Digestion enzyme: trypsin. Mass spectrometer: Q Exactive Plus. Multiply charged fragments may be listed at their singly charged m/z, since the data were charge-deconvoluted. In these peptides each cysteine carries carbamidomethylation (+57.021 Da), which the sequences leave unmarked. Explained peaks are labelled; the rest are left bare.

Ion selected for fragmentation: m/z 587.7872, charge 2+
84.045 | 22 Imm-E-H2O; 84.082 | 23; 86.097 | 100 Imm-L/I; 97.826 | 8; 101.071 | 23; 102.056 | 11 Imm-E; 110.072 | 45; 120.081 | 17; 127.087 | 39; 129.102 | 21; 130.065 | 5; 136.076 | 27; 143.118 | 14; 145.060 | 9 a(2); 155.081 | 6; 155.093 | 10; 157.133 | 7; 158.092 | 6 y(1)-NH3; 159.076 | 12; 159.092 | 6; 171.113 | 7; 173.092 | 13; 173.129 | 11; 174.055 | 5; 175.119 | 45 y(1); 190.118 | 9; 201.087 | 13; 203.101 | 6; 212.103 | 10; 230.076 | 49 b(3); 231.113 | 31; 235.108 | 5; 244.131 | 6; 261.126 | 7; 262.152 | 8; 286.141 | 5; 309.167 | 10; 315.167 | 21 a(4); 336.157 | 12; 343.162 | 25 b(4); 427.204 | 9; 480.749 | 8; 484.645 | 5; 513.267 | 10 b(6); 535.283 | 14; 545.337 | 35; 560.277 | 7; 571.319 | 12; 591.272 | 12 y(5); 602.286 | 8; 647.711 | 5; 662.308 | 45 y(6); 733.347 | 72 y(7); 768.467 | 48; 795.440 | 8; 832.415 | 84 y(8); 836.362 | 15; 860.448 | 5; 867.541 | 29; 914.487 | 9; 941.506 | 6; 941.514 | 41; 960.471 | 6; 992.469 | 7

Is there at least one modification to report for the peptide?
No, there is none to report.

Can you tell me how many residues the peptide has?
It has 12 residues.

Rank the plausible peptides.
DGGIVAAASEER 0.99

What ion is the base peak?
You are looking at Imm-L/I at m/z 86.097, which corresponds to the immonium ion of leucine or isoleucine.

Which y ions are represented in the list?
y1, y5, y6, y7 and y8.

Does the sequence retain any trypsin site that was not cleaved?
No, none.

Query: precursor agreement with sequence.
theoretical_mz=587.7886; error=-2.3 ppm.